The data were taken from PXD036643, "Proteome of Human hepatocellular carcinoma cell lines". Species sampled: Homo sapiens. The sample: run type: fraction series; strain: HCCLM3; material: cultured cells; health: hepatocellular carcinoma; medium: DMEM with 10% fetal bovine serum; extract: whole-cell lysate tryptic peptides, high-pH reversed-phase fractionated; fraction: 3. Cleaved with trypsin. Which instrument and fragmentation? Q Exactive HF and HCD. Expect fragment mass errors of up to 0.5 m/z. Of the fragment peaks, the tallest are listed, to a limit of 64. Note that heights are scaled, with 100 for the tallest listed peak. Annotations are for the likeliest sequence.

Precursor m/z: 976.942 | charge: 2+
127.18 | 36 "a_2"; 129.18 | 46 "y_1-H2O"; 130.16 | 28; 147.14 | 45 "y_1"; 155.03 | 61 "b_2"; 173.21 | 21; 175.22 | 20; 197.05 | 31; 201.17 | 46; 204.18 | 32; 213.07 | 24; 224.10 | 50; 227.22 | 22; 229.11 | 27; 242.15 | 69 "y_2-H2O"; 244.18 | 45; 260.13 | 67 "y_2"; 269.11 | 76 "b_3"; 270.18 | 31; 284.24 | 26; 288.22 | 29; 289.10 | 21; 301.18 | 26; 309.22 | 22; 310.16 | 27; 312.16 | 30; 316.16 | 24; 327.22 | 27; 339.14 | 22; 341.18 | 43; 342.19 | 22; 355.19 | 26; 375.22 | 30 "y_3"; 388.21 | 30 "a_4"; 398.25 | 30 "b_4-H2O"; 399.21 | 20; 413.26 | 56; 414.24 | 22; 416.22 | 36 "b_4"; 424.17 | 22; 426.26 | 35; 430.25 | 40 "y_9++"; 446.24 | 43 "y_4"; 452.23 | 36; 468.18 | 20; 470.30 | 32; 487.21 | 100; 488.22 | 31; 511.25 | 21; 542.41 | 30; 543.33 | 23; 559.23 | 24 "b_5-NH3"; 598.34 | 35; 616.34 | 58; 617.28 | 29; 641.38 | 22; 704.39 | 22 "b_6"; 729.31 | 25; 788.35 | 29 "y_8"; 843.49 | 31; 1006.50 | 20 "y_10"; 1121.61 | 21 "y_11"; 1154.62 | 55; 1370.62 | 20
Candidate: PGNFC[Carbamidomethyl]QQDFAGGDIADLK (almost certain)
Elemental formula: C84H125N23O29S | Intensity explained: 33% | From protein: Fucose-1-phosphate guanylyltransferase (FPGT, O14772) | Position in protein: 258-275 | Residues whose order the peaks leave open: P1-G2, C5-Q6, G11-I14